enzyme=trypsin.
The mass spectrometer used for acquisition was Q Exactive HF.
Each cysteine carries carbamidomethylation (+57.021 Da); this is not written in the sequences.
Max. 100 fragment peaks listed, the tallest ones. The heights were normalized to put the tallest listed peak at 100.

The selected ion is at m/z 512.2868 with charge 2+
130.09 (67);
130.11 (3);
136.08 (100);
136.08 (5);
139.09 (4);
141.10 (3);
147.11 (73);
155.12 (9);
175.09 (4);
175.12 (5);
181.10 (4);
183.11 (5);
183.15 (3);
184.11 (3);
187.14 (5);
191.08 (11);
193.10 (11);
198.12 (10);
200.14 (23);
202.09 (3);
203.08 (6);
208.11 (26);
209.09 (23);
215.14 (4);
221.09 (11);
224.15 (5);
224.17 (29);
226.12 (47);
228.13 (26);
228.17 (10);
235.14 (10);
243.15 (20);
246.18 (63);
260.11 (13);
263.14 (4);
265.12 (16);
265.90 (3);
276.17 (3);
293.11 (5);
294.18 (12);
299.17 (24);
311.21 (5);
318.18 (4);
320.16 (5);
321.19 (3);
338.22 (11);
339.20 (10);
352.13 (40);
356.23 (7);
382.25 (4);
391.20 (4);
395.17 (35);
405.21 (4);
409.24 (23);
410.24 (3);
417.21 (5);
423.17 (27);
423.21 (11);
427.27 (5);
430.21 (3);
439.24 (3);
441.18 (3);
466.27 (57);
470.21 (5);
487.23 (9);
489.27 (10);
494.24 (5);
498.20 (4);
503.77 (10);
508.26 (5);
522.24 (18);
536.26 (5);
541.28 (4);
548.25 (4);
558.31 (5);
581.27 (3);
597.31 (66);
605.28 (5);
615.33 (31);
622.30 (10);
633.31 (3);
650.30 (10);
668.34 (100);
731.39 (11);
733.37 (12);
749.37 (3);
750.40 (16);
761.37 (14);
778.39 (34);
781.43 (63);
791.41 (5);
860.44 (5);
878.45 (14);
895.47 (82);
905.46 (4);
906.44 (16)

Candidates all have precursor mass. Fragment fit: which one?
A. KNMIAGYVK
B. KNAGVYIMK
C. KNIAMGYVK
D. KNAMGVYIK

Option: C; peptide: KNIAMGYVK.

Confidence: 99%
Peaks accounted for: {"130.09": "y1-NH3", "136.08": "immonium Y", "147.11": "y1", "175.09": "internal AM-CO", "193.10": "internal GY-CO", "200.14": "internal NI-CO", "203.08": "internal AM", "221.09": "internal GY", "226.12": "b2-NH3", "228.13": "internal NI", "228.17": "y2-H2O", "235.14": "internal YV-CO", "243.15": "b2", "246.18": "y2", "260.11": "internal AMG", "263.14": "internal YV", "299.17": "internal NIA", "320.16": "internal GYV", "338.22": "b3-H2O", "339.20": "b3-NH3", "352.13": "internal MGY", "356.23": "b3", "409.24": "y3", "410.24": "b4-NH3", "423.17": "internal AMGY", "427.27": "b4", "430.21": "internal NIAM", "439.24": "b8(2+)", "466.27": "y4", "503.77": "p-NH3(2+)", "541.28": "b5-NH3", "558.31": "b5", "597.31": "y5", "615.33": "b6", "668.34": "y6", "750.40": "a7", "761.37": "b7-NH3", "778.39": "b7", "781.43": "y7", "860.44": "b8-NH3", "878.45": "y8-NH3", "895.47": "y8"}